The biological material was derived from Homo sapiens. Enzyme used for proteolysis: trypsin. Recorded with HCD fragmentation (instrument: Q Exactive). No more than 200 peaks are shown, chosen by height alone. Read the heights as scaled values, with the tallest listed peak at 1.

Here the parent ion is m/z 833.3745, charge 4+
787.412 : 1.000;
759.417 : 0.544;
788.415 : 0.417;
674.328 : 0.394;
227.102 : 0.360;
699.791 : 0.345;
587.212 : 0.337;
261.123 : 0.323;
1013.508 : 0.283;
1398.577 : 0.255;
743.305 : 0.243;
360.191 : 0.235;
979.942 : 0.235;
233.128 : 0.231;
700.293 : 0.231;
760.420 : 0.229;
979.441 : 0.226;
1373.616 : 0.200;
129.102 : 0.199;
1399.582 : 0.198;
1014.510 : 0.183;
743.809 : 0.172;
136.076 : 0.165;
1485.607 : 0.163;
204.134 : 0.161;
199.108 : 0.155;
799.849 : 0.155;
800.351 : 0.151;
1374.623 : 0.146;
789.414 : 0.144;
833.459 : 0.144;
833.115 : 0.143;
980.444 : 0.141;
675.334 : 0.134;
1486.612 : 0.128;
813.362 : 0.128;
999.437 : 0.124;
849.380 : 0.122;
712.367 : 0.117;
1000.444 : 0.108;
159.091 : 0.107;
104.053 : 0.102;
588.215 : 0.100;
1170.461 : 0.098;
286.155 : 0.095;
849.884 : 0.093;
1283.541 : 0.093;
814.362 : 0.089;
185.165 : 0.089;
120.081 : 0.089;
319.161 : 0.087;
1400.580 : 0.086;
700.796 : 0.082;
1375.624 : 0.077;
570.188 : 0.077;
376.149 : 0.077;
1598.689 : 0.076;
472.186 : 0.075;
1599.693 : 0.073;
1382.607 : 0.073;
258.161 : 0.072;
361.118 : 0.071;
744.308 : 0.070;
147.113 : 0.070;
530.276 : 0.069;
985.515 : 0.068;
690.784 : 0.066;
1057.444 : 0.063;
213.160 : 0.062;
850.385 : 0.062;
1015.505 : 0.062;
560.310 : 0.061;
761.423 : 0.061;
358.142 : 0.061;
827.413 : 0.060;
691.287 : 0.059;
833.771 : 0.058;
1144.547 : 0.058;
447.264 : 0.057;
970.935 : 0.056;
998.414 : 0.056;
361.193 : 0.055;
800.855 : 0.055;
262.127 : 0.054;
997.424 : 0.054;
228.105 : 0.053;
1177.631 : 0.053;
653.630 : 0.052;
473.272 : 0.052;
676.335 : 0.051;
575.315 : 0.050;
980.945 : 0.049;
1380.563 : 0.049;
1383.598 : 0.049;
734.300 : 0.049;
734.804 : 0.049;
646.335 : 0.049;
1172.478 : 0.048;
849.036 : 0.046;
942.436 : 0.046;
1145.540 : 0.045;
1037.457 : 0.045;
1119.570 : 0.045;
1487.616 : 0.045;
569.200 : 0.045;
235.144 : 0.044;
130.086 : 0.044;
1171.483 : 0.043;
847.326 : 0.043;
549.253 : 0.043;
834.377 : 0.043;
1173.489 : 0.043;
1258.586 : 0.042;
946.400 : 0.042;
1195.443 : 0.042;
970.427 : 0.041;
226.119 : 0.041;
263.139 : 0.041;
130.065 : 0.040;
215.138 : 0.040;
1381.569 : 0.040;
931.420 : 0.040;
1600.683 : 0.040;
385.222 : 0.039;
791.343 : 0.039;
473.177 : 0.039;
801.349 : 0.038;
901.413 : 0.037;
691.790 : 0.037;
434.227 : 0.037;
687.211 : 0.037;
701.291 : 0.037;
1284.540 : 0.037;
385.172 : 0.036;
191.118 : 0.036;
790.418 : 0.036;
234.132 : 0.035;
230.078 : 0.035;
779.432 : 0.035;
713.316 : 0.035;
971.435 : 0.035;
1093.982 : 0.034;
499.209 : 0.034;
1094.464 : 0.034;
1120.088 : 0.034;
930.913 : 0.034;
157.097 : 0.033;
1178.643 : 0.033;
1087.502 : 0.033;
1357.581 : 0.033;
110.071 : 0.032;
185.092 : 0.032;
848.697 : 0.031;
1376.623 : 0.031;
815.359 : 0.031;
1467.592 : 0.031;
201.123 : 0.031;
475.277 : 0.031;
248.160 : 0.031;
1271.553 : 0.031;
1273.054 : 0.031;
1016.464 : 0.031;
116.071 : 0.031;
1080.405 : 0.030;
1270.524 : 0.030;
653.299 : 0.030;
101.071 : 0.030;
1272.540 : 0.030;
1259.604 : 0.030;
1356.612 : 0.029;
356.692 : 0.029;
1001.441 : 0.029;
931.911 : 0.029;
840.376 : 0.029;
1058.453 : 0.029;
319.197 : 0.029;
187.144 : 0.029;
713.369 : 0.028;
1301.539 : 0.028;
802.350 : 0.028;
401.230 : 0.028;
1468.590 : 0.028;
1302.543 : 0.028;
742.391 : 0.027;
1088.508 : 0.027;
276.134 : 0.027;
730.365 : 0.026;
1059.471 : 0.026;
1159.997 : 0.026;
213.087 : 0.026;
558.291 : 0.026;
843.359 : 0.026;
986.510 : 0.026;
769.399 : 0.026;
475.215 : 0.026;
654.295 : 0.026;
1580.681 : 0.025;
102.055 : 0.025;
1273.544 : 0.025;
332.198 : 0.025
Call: RMLESGLPEMNDPYVLSPEDDDDHQKDGK
Probability: 0.99
Alternatives: none
Modifications: none | Molecular formula: C139H216N38O53S2 | Precursor mass error: -3.8 ppm | Share of listed intensity explained: 78% | Backbone bonds with an ion: 22 of 28 | Source protein: Zinc finger protein 384 (ZNF384, Q8TF68) | Species: Homo sapiens | Neutral mass: 3329.469 Da
Peak labels:
- imm. Q, 101.071
- imm. E, 102.055
- imm. M, 104.053
- imm. H, 110.071
- y1-H2O, 129.102
- y1-NH3, 130.086
- imm. Y, 136.076
- y1, 147.113
- int(SP-CO), 157.097
- int(SP), 185.092
- int(VL-CO), 185.165
- int(PE-CO), 199.108
- b3²⁺, 201.123
- y2, 204.134
- int(DP), 213.087
- int(VL), 213.160
- int(PE), 227.102
- int(PE)+i, 228.105
- int(ND), 230.078
- int(PY-CO), 233.128
- int(PY-CO)+i, 234.132
- int(YV-CO), 235.144
- int(PY), 261.123
- int(PY)+i, 262.127
- int(YV), 263.139
- y3, 319.161
- y6²⁺, 356.692
- int(PEM), 358.142
- int(PYV), 360.191
- int(MND), 361.118
- int(PYV)+i, 361.193
- int(DPY), 376.149
- b3, 401.230
- b8-NH3²⁺, 434.227
- int(PEMN), 472.186
- int(PYVL), 473.272
- int(DPYV), 475.215
- b4, 530.276
- y5-NH3, 558.291
- int(PYVLS), 560.310
- y5, 575.315
- int(PEMND), 587.212
- int(PEMND)+i, 588.215
- a6, 646.335
- y17³⁺, 653.299
- y17³⁺+i, 653.630
- b6, 674.328
- b6+i, 675.334
- b6+2i, 676.335
- int(PEDDDD), 687.211
- y12-H2O²⁺, 690.784
- y12-H2O²⁺+i, 691.287
- y12-H2O²⁺+2i, 691.790
- y12²⁺, 699.791
- y12²⁺+i, 700.293
- y12²⁺+2i, 700.796
- y6, 712.367
- y6+i, 713.369
- y13-H2O²⁺, 734.300
- y13-H2O²⁺+i, 734.804
- y13²⁺, 743.305
- y13²⁺+i, 743.809
- y13²⁺+2i, 744.308
- a7, 759.417
- a7+i, 760.420
- a7+2i, 761.423
- b7-H2O, 769.399
- b7, 787.412
- b7+i, 788.415
- b7+2i, 789.414
- b7+3i, 790.418
- y14-NH3²⁺, 791.343
- y14²⁺, 799.849
- y14²⁺+i, 800.351
- y14²⁺+2i, 800.855
- y15-H2O²⁺, 840.376
- y22³⁺, 848.697
- y22³⁺+i, 849.036
- y15²⁺, 849.380
- y15²⁺+i, 849.884
- y15²⁺+2i, 850.385
- y16²⁺, 930.913
- y16²⁺+i, 931.420
- y8, 942.436
- y17-H2O²⁺, 970.427
- y17-NH3²⁺, 970.935
- y17-NH3²⁺+i, 971.435
- y17²⁺, 979.441
- y17²⁺+i, 979.942
- y17²⁺+2i, 980.444
- y17²⁺+3i, 980.945
- a9, 985.515
- a9+i, 986.510
- b9, 1013.508
- b9+i, 1014.510
- b9+2i, 1015.505
- y9, 1057.444
- y9+i, 1058.453
- y19²⁺, 1093.982
- b10, 1144.547
- y10, 1172.478
- y10+i, 1173.489
- b11, 1258.586
- y22²⁺, 1272.540
- y24²⁺, 1357.581
- b12, 1373.616
- b12+i, 1374.623
- b12+2i, 1375.624
- b12+3i, 1376.623
- y12-H2O, 1380.563
- y12-H2O+i, 1381.569
- y12, 1398.577
- y12+i, 1399.582
- y12+2i, 1400.580
- y13-H2O, 1467.592
- y13-H2O+i, 1468.590
- y13, 1485.607
- y13+i, 1486.612
- y13+2i, 1487.616
- y14-H2O, 1580.681
- y14, 1598.689
- y14+i, 1599.693
- y14+2i, 1600.683